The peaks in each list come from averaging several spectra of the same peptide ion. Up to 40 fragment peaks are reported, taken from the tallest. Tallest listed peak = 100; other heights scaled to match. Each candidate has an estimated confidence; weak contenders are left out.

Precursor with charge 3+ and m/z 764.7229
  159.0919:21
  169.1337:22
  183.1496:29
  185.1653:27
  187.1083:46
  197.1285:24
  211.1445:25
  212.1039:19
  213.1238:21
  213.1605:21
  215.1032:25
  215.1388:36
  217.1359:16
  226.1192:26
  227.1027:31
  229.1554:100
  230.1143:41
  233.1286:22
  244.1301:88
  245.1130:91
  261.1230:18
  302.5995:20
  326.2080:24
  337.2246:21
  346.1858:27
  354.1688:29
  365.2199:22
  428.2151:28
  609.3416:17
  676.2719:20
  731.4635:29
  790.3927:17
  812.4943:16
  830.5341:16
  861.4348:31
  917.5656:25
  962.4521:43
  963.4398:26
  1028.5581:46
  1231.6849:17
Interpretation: DVMGSWSAAGVADQSVTVLTGIK
Conf.: 0.90
Intensity explained: 21% | Bond coverage: 6 of 22 | From protein: Periplasmic beta-glucosidase (bglX, P33363) | Location: 425-447 | Protein's organism: Escherichia coli
Ion assignments:
187.1083,a2
230.1143,int SAA
731.4635,y7
215.1032,b2
917.5656,y9
159.0919,imm W
676.2719,b6
212.1039,int SAA-H2O
1231.6849,y12
830.5341,y8

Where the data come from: Sample organism: Escherichia coli. The fragmentation method was HCD.